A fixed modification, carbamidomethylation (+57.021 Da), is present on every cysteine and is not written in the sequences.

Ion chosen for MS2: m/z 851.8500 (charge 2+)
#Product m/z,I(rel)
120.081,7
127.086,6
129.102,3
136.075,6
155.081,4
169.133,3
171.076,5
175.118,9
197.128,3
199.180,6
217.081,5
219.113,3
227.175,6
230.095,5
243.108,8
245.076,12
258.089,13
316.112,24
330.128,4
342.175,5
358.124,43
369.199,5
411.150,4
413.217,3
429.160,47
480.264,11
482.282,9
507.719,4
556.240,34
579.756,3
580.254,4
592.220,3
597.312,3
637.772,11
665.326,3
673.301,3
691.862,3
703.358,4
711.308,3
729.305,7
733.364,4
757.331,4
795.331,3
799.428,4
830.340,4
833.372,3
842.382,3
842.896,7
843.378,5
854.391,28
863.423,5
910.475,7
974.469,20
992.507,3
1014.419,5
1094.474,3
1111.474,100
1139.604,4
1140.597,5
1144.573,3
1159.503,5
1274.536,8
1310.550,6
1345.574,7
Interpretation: (+43.01)-ANEAYPCPCDIGHR
Confidence: high, 90%
Next best: nothing close
Modifications: carbamylation on the N-terminus | Calculated monoisotopic mass: 1701.6988 Da | Mass error: -7.8 ppm | Backbone bonds with an ion: 9 of 13 | Species: Homo sapiens
Annotated peaks: 136.075 -> imm(Y); 175.118 -> y(1); 230.095 -> internal PC-CO; 258.089 -> internal PC; 369.199 -> y(3); 482.282 -> y(4); 507.719 -> y(8)++; 556.240 -> y(9)++; 597.312 -> y(5); 637.772 -> y(10)++; 729.305 -> y(12)-NH3++; 854.391 -> y(7); 1014.419 -> y(8); 1111.474 -> y(9); 1274.536 -> y(10); 1345.574 -> y(11)

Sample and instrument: The sample was prepared from Homo sapiens. Digestion protease: trypsin. The peptide ions were fragmented by HCD.